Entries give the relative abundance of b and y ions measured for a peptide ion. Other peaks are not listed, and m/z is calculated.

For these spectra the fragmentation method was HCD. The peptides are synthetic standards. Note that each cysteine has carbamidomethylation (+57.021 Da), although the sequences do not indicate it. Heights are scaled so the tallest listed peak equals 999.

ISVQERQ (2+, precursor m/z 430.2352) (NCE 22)
147.076 | 93 [y1]
201.123 | 451 [b2]
280.643 | 31 [y4(2+)]
300.192 | 22 [b3]
303.178 | 57 [y2]
330.177 | 395 [y5(2+)]
357.201 | 25 [b6(2+)]
373.693 | 68 [y6(2+)]
428.250 | 34 [b4]
432.220 | 228 [y3]
557.293 | 11 [b5]
560.279 | 621 [y4]
659.347 | 834 [y5]
713.394 | 113 [b6]
746.379 | 999 [y6]

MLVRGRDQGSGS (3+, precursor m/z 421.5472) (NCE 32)
106.050 | 821 [y1]
163.071 | 233 [y2]
245.132 | 169 [b2]
250.103 | 15 [y3]
344.200 | 14 [b3]
357.216 | 62 [b6(2+)]
414.729 | 622 [b7(2+)]
435.183 | 16 [y5]
460.221 | 36 [y9(2+)]
478.758 | 207 [b8(2+)]
500.301 | 57 [b4]
507.269 | 426 [b9(2+)]
509.755 | 426 [y10(2+)]
550.785 | 435 [b10(2+)]
566.297 | 999 [y11(2+)]
579.296 | 559 [b11(2+)]
763.333 | 44 [y8]
828.451 | 39 [b7]

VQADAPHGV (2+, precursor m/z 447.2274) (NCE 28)
118.086 | 118 [y1]
175.108 | 7 [y2]
228.134 | 429 [b2]
298.145 | 18 [y6(2+)]
299.171 | 48 [b3]
312.167 | 127 [y3]
333.664 | 3 [y7(2+)]
360.177 | 7 [b7(2+)]
388.688 | 285 [b8(2+)]
397.693 | 62 [y8(2+)]
409.219 | 331 [y4]
414.198 | 7 [b4]
480.257 | 188 [y5]
485.235 | 5 [b5]
595.283 | 177 [y6]
666.321 | 999 [y7]
776.369 | 62 [b8]
794.379 | 87 [y8]

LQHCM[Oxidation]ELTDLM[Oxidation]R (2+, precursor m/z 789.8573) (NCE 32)
175.119 | 294 [y1]
242.150 | 321 [b2]
322.154 | 59 [y2]
379.209 | 819 [b3]
435.238 | 457 [y3]
539.240 | 182 [b4]
550.265 | 135 [y4]
651.313 | 246 [y5]
669.286 | 999 [y10(2+)]
686.275 | 56 [b5]
764.397 | 184 [y6]
815.317 | 70 [b6]
893.440 | 137 [y7]
928.402 | 51 [b7]
1040.475 | 129 [y8]
1144.476 | 78 [b9]
1200.506 | 203 [y9]
1257.560 | 44 [b10]
1337.565 | 167 [y10]

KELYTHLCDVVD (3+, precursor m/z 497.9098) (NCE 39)
134.045 | 999 [y1]
233.113 | 154 [y2]
258.145 | 66 [b2]
371.229 | 100 [b3]
386.703 | 208 [b6(2+)]
443.245 | 102 [b7(2+)]
523.260 | 88 [b8(2+)]
534.292 | 43 [b4]
580.774 | 476 [b9(2+)]
635.340 | 77 [b5]
772.399 | 190 [b6]
885.483 | 98 [b7]
1160.541 | 61 [b9]

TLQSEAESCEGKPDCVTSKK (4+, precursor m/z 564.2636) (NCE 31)
147.113 | 195 [y1]
215.139 | 497 [b2]
275.208 | 43 [y2]
343.198 | 133 [b3]
361.697 | 77 [y6(2+)]
362.240 | 71 [y3]
430.230 | 60 [b4]
463.287 | 198 [y4]
467.737 | 180 [y8(2+)]
470.223 | 185 [y12(3+)]
499.234 | 250 [y13(3+)]
542.248 | 109 [y14(3+)]
559.272 | 116 [b5]
560.295 | 382 [y10(2+)]
562.356 | 57 [y5]
565.927 | 60 [y15(3+)]
624.816 | 423 [y11(2+)]
630.309 | 128 [b6]
637.952 | 85 [y17(3+)]
680.638 | 178 [y18(3+)]
704.832 | 474 [y12(2+)]
748.348 | 999 [y13(2+)]
759.352 | 65 [b7]
812.869 | 293 [y14(2+)]
837.413 | 58 [y7]
848.387 | 445 [y15(2+)]
912.909 | 99 [y16(2+)]
934.466 | 306 [y8]
956.425 | 107 [y17(2+)]

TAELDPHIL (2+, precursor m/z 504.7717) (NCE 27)
132.102 | 175 [y1]
173.092 | 807 [b2]
245.186 | 77 [y2]
302.135 | 416 [b3]
382.245 | 138 [y3]
382.682 | 80 [b7(2+)]
415.219 | 78 [b4]
454.248 | 61 [y8(2+)]
479.298 | 999 [y4]
594.325 | 170 [y5]
707.409 | 267 [y6]
836.451 | 808 [y7]
907.488 | 112 [y8]

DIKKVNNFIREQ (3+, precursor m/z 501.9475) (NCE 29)
147.076 | 86 [y1]
229.118 | 137 [b2]
273.156 | 19 [y4(2+)]
276.119 | 11 [y2]
346.690 | 65 [y5(2+)]
349.713 | 47 [b6(2+)]
357.213 | 6 [b3]
403.711 | 10 [y6(2+)]
406.735 | 35 [b7(2+)]
432.220 | 329 [y3]
460.733 | 8 [y7(2+)]
480.269 | 55 [b8(2+)]
510.267 | 10 [y8(2+)]
536.811 | 6 [b9(2+)]
545.304 | 821 [y4]
574.315 | 229 [y9(2+)]
584.377 | 44 [b5]
614.862 | 14 [b10(2+)]
638.362 | 999 [y10(2+)]
679.383 | 37 [b11(2+)]
692.373 | 263 [y5]
694.904 | 27 [y11(2+)]
698.420 | 42 [b6]
806.416 | 64 [y6]
812.462 | 17 [b7]
920.458 | 30 [y7]
959.531 | 7 [b8]
1019.527 | 36 [y8]
1147.622 | 3 [y9]

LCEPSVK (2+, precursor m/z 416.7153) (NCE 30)
147.113 | 288 [y1]
246.181 | 86 [y2]
274.122 | 210 [b2]
333.213 | 70 [y3]
360.173 | 95 [y6(2+)]
403.165 | 38 [b3]
430.266 | 630 [y4]
559.309 | 338 [y5]
719.339 | 999 [y6]

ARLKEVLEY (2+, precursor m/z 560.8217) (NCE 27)
182.081 | 285 [y1]
228.146 | 48 [b2]
299.687 | 13 [b5(2+)]
311.124 | 200 [y2]
341.230 | 26 [b3]
349.221 | 109 [b6(2+)]
405.763 | 301 [b7(2+)]
424.208 | 94 [y3]
469.325 | 112 [b4]
470.285 | 999 [b8(2+)]
523.276 | 16 [y4]
598.367 | 270 [b5]
697.436 | 469 [b6]
810.520 | 974 [b7]
893.498 | 31 [y7]
939.562 | 284 [b8]

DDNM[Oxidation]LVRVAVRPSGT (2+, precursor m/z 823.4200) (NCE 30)
345.104 | 47 [b3]
361.172 | 222 [y4]
492.139 | 65 [b4]
517.273 | 75 [y5]
577.854 | 41 [y11(2+)]
605.224 | 24 [b5]
616.341 | 40 [y6]
643.338 | 288 [b11(2+)]
651.372 | 37 [y12(2+)]
687.378 | 123 [y7]
708.393 | 999 [y13(2+)]
735.380 | 26 [b13(2+)]
763.891 | 75 [b14(2+)]
765.906 | 502 [y14(2+)]
786.447 | 136 [y8]
860.393 | 29 [b7]
1030.499 | 34 [b9]
1129.567 | 45 [b10]

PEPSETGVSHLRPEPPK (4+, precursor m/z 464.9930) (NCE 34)
147.113 | 299 [y1]
171.113 | 48 [y3(2+)]
227.103 | 729 [b2]
244.166 | 460 [y2]
324.155 | 105 [b3]
325.191 | 54 [y8(3+)]
341.218 | 999 [y3]
354.201 | 66 [y9(3+)]
411.187 | 93 [b4]
418.753 | 83 [y7(2+)]
430.886 | 91 [b12(3+)]
439.914 | 47 [y12(3+)]
463.237 | 109 [b13(3+)]
487.283 | 258 [y8(2+)]
506.251 | 34 [b14(3+)]
530.799 | 532 [y9(2+)]
540.230 | 119 [b5]
544.290 | 280 [y15(3+)]
567.314 | 94 [y5]
580.333 | 140 [y10(2+)]
608.844 | 499 [y11(2+)]
645.826 | 329 [b12(2+)]
659.367 | 440 [y12(2+)]
694.352 | 144 [b13(2+)]
698.299 | 100 [b7]
723.415 | 140 [y6]
723.889 | 220 [y13(2+)]
767.405 | 642 [y14(2+)]
807.400 | 26 [b15(2+)]
836.499 | 192 [y7]
973.558 | 107 [y8]
1060.590 | 135 [y9]
1216.680 | 34 [y11]

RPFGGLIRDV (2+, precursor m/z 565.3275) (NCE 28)
118.086 | 80 [y1]
233.113 | 98 [y2]
254.161 | 72 [b2]
449.275 | 451 [b8(2+)]
487.277 | 162 [y9(2+)]
506.788 | 999 [b9(2+)]
628.357 | 226 [b6]
729.425 | 75 [y7]
741.441 | 239 [b7]
876.494 | 80 [y8]
973.547 | 764 [y9]